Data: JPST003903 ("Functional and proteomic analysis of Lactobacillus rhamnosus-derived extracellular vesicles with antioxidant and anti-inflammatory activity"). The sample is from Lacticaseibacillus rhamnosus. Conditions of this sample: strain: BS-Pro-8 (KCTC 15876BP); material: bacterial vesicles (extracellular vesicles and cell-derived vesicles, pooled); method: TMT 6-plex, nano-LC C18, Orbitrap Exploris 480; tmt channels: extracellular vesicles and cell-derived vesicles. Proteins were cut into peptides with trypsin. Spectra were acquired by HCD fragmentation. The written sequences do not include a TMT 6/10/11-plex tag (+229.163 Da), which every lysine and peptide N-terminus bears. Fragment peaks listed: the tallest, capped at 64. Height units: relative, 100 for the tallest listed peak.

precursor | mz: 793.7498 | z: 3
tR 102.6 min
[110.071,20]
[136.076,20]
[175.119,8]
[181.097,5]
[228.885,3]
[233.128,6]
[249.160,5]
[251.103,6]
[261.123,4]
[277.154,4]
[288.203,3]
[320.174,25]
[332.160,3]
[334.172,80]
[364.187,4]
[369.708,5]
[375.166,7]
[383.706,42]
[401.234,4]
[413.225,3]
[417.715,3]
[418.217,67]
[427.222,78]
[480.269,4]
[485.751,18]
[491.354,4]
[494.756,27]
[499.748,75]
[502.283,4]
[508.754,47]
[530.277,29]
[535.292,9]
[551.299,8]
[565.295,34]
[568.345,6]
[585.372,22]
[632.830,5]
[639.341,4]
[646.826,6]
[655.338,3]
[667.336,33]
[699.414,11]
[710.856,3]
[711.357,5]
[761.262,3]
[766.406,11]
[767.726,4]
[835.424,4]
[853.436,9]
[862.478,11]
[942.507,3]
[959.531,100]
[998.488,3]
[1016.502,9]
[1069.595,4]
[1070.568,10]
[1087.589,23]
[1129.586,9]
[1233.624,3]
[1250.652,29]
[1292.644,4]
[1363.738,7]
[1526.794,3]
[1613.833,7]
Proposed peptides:
- GNEHVSYLYQPYNPSILR (prob. 99%)
PTMs: only the fixed ones
Chemical formula: C106[13C]4H164N27[15N]O31
Theoretical neutral mass: 2378.2222 Da
Precursor error: +2.3 ppm
Matched intensity: 88%
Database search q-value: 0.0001
Taxon: Lacticaseibacillus rhamnosus
Order not fixed by the main ion series: G1-N2, P14-I16
Peaks accounted for: 175.12 y1, 288.20 y2, 585.37 y5, 699.41 y6, 862.48 y7, 959.53 y8, 480.27 y8++, 1087.59 y9, 1250.65 y10, 1363.74 y11, 1526.79 y12, 1613.83 y13, 401.23 b2, 530.28 b3, 667.34 b4, 334.17 b4++, 766.41 b5, 383.71 b5++, 853.44 b6, 427.22 b6++, 1016.50 b7, 508.75 b7++, 1129.59 b8, 565.30 b8++, 1292.64 b9, 646.83 b9++, 710.86 b10++, 568.35 y5-NH3, 942.51 y8-NH3, 1070.57 y9-NH3, 535.29 y9-H2O++, 1233.62 y10-NH3, 835.42 b6-H2O, 418.22 b6-H2O++, 998.49 b7-H2O, 499.75 b7-H2O++, 502.28 a3, 639.34 a4, 233.13 internal PY-CO, 249.16 internal YL-CO, 251.10 internal SY, 261.12 internal PY, 277.15 internal YL, 364.19 internal SYL, 375.17 internal PYN, 110.07 imm(H), 136.08 imm(Y), 711.36 b10++ isotope